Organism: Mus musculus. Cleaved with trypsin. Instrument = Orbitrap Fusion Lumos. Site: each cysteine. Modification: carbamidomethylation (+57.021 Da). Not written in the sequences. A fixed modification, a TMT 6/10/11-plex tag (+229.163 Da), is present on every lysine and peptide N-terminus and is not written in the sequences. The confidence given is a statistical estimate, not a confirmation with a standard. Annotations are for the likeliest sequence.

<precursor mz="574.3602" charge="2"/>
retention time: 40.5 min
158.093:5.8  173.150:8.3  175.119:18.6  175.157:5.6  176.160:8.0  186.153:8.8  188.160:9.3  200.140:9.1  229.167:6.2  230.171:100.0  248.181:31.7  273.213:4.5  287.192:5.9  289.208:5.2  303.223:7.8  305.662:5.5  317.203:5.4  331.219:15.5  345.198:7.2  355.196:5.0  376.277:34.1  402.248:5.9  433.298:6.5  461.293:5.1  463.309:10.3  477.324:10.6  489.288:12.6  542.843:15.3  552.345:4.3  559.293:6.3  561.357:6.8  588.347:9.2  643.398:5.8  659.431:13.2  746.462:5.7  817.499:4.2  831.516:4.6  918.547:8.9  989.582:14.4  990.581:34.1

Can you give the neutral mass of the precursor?
The expression (m/z − 1.00728) × 2 evaluates to 1146.706 Da.

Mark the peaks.
230.17 [whole tag], 303.22 [a1], 331.22 [b1], 355.20 [internal-ASPV], 376.28 [y1], 461.29 [a3], 463.31 [y2], 489.29 [b3], 659.43 [y4], 746.46 [y5], 817.50 [y6]

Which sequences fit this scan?
TASPVSK - confident

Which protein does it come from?
PH and SEC7 domain-containing protein 3 (Psd3, Q2PFD7), residues 314 to 320.

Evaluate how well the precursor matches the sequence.
The calculated value is m/z 574.3580, and the resulting error is +3.9 ppm.